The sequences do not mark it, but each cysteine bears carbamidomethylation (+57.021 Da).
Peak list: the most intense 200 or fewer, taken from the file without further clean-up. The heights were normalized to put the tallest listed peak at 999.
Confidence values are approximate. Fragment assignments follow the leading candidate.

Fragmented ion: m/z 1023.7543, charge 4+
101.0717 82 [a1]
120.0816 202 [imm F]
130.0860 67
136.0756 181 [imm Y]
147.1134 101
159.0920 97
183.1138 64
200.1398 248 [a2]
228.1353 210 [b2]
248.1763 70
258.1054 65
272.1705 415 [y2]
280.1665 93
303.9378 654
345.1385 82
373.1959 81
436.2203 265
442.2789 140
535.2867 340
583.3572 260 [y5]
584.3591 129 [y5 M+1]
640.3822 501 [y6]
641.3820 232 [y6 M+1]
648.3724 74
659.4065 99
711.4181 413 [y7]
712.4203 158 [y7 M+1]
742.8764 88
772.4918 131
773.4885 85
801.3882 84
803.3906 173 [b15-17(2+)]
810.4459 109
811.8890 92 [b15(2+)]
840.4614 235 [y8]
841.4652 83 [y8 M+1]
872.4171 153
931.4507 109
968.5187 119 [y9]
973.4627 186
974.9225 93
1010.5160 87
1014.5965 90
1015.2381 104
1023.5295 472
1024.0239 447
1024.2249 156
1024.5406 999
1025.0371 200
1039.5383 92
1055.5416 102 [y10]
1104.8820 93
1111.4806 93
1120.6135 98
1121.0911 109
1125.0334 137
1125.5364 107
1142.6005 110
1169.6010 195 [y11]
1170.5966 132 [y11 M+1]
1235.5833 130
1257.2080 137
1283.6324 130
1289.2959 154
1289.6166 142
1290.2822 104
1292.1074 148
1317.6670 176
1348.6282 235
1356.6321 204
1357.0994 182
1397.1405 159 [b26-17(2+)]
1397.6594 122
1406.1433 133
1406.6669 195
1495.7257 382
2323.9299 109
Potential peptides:
1) QVYGLNFGSKEDANVFASAMMHALEVLNSQEAGPTLPR [0.90]
Monoisotopic mass: 4090.9881 Da; Bonds covered: 10 of 37; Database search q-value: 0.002

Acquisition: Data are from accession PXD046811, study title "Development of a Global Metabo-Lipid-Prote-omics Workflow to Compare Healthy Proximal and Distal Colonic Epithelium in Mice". Organism of origin: Mus musculus. Sample details: genotype: wild type; health: healthy. Cleavage enzyme: trypsin. Fragmentation: HCD; instrument: Q Exactive HF-X.